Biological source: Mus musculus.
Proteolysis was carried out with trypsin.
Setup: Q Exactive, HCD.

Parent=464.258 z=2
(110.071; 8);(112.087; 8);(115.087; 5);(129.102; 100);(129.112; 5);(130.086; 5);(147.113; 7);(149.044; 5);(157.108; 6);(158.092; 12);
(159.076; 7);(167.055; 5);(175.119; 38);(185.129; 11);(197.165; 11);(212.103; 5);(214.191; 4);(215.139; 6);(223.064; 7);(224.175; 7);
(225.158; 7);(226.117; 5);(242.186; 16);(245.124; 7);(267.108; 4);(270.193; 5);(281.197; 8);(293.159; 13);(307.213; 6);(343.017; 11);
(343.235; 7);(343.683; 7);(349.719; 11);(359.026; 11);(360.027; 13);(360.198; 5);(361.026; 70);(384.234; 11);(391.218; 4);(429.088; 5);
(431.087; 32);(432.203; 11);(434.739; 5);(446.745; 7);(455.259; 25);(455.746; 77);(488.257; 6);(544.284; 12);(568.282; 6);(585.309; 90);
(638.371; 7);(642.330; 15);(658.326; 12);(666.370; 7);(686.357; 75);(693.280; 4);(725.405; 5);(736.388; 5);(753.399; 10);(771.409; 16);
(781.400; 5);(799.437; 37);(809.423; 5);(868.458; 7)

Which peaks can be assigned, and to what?
175.119 = y1 +R | 544.284 = y5 | 658.326 = y6 +N | 771.409 = y7 +L | 270.193 = b2 +RL | 384.234 = b3 +N | 666.370 = b6 +PNA | 753.399 = b7 +S | 157.108 = y1-18 | 158.092 = y1-17 | 245.124 = y2-17 | 129.112 = a1 | 638.371 = a6 | 725.405 = a7 | 455.259 = precursor-18^2 | 455.746 = precursor-17^2 | 112.087 = Imm-R-17

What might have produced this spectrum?
#1 RLNPNASR (98%)
Likely co-fragmented peptide: KLTPQGQR/2 at m/z 464.27, with 242.186 = b2 | 343.235 = b3 | 360.198 = y3 | 488.257 = y4 | 585.309 = y5 | 686.357 = y6 | 799.437 = y7